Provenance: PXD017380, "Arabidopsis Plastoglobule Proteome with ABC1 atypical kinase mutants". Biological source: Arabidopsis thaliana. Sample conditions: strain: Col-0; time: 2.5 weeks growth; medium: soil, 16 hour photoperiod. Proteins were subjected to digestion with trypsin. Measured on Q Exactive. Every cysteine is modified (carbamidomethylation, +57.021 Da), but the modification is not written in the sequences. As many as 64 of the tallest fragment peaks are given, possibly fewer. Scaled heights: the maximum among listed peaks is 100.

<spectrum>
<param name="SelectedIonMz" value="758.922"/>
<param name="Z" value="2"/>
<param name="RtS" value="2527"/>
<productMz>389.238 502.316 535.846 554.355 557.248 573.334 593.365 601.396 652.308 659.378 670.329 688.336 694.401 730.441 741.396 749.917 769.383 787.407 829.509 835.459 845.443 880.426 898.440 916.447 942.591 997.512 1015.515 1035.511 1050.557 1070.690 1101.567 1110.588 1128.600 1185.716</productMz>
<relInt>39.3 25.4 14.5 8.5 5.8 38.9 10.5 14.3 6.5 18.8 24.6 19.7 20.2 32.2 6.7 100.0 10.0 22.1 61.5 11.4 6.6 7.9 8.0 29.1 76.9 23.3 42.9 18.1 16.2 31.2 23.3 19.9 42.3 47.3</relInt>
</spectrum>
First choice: EAMDKLVEVLLEK
Certainty: firm, 99%
Mods: none | Elemental formula: C67H117N15O22S | Matched intensity: 78% | Precursor neutral mass: 1515.829 Da | Stretches of unproven order: A2-M3, L11-K13
Peak assignments:
- y3, 389.238
- y9++, 535.846
- b5-H2O, 557.248
- y10++, 593.365
- y5, 601.396
- b6-H2O, 670.329
- b6, 688.336
- y12++, 694.401
- y6, 730.441
- prec-H2O++, 749.917
- b7, 787.407
- y7, 829.509
- b8-H2O, 898.440
- b8, 916.447
- y8, 942.591
- b9-H2O, 997.512
- b9, 1015.515
- y9, 1070.690
- b10-H2O, 1110.588
- b10, 1128.600
- y10, 1185.716